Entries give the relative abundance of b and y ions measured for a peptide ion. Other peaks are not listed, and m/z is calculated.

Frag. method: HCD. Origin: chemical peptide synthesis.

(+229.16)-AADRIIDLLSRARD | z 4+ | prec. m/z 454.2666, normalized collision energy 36
259.146 2 y4^2+
301.207 4 b1
322.190 14 b4^2+
361.183 7 y3
372.244 8 b2
378.732 4 b5^2+
415.746 63 y7^2+
435.274 7 b6^2+
443.265 17 y11^3+
473.259 21 y8^2+
487.271 26 b3
492.787 100 b7^2+
505.286 5 y13^3+
508.974 2 b12^3+
529.801 22 y9^2+
549.329 21 b8^2+
586.343 11 y10^2+
605.871 4 b9^2+

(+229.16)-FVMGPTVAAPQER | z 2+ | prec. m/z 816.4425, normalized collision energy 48
175.119 39 y1
304.162 5 y2
377.239 100 b1
432.220 2 y3
476.307 45 b2
529.273 20 y4
600.310 7 y5
607.348 23 b3
664.369 26 b4
671.347 6 y6
770.416 3 y7
862.469 12 b6
871.463 1 y8
961.538 3 b7
968.516 2 y9
1025.537 5 y10
1032.575 2 b8
1156.578 4 y11
1255.646 2 y12

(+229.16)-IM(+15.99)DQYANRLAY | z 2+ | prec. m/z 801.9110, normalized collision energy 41
182.081 21 y1
253.118 10 y2
343.254 67 b1
490.290 10 b2
522.303 16 y4
605.317 26 b3
619.313 16 b8^2+
636.346 15 y5
707.383 22 y6
733.375 27 b4
870.447 16 y7
896.439 14 b5
967.476 5 b6
998.505 100 y8
1113.532 23 y9

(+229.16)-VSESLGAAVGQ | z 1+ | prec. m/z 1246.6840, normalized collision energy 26
329.239 8 b1
416.271 3 b2
545.313 13 b3
615.346 1 y7
632.345 15 b4
702.378 1 y8
745.429 31 b5
802.451 21 b6
873.488 54 b7
918.453 3 y10
944.525 76 b8
1043.593 100 b9
1100.615 35 b10

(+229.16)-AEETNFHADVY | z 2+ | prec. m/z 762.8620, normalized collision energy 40
182.081 3 y1
281.150 2 y2
301.207 19 b1
430.250 26 b2
529.759 8 b7^2+
559.292 35 b3
565.277 3 b8^2+
622.791 10 b9^2+
660.340 32 b4
774.383 100 b5
921.452 37 b6

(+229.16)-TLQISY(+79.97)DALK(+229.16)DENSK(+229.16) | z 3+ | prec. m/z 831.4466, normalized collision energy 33
331.218 24 b1
376.276 47 y1
444.302 23 b2
463.308 15 y2
572.361 30 b3
577.351 12 y3
589.843 21 y6^2+
646.385 14 y7^2+
681.903 100 y8^2+
685.445 15 b4
706.393 32 y4
739.417 6 y9^2+
772.477 5 b5
821.420 25 y5
836.460 20 b10^2+
860.932 5 y10^2+
893.973 33 b11^2+
904.448 21 y11^2+
960.990 12 y12^2+
1015.506 9 b6
1081.561 15 y14^2+
1130.533 27 b7
1314.654 6 b9

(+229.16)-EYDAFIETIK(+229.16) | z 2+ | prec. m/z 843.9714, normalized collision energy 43
359.213 56 b1
376.276 62 y1
489.360 17 y2
522.276 16 b2
590.407 23 y3
637.303 100 b3
708.340 48 b4
719.450 16 y4
832.534 8 y5
855.409 43 b5
968.493 13 b6
979.603 4 y6
1050.640 5 y7
1097.535 12 b7
1165.667 2 y8
1198.583 4 b8
1328.730 2 y9

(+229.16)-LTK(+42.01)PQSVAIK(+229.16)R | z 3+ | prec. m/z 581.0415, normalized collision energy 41
175.119 42 y1
266.692 3 y2^2+
307.707 10 b3^2+
343.254 30 b1
356.234 2 b4^2+
358.753 5 y4^2+
408.287 3 y5^2+
420.263 5 b5^2+
444.302 23 b2
451.803 5 y6^2+
463.779 7 b6^2+
515.832 5 y7^2+
532.377 5 y2
564.359 61 y8^2+
614.407 100 b3
645.461 3 y3
649.411 17 y9^2+
699.935 29 y10^2+
711.460 2 b4
716.498 14 y4
784.003 19 b10^2+
839.519 7 b5
902.598 14 y6
926.551 6 b6
1025.619 2 b7
1030.657 6 y7
1096.656 4 b8
1127.710 52 y8
1209.740 2 b9

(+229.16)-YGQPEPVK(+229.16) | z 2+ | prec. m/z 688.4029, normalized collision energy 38
376.276 46 y1
393.234 29 b1
450.255 30 b2
475.344 6 y2
572.397 100 y3
578.314 77 b3
675.366 3 b4
701.440 6 y4
798.492 69 y5
804.409 34 b5
901.462 5 b6
983.572 14 y7
1000.530 9 b7

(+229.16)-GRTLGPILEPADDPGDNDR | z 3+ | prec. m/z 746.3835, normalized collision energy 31
175.119 14 y1
272.674 1 b3^2+
337.149 1 y6^2+
357.727 2 b5^2+
404.189 13 y3
406.253 3 b6^2+
462.795 9 b7^2+
519.337 13 b8^2+
536.221 10 y10^2+
576.237 2 y5
583.858 52 b9^2+
632.385 5 b10^2+
667.903 4 b11^2+
673.290 100 y6
725.417 25 b12^2+
782.930 84 b13^2+
788.317 8 y7
903.344 4 y8
917.481 5 b16^2+
924.583 3 b7
974.381 3 y9
1032.016 3 b18^2+
1037.667 4 b8
1071.434 22 y10
1166.709 13 b9
1200.476 3 y11
1313.560 2 y12

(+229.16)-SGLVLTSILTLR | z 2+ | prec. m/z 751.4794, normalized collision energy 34
175.119 100 y1
288.203 10 y2
317.202 45 b1
374.224 35 b2
389.251 10 y3
487.308 89 b3
502.335 14 y4
586.376 84 b4
615.419 8 y5
699.460 52 b5
702.451 22 y6
800.508 29 b6
803.499 51 y7
887.540 45 b7
916.583 71 y8
1000.624 40 b8
1015.651 55 y9
1113.708 21 b9
1128.735 14 y10
1185.757 43 y11
1214.756 18 b10
1327.840 7 b11

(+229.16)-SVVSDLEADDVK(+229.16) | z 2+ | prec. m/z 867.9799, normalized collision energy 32
317.202 31 b1
376.276 81 y1
416.271 44 b2
475.344 100 y2
515.339 50 b3
590.371 56 y3
602.371 12 b4
705.398 12 y4
717.398 75 b5
776.435 38 y5
830.482 19 b6
905.478 19 y6
959.525 38 b7
1018.562 38 y7
1030.562 6 b8
1133.589 12 y8
1145.589 31 b9
1220.621 38 y9
1260.616 56 b10
1319.689 25 y10
1359.684 19 b11
1418.758 12 y11

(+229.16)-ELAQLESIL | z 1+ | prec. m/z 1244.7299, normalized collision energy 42
359.213 100 b1
472.297 63 b2
543.334 55 b3
671.393 42 b4
784.477 7 b5
913.519 5 b6
1000.551 1 b7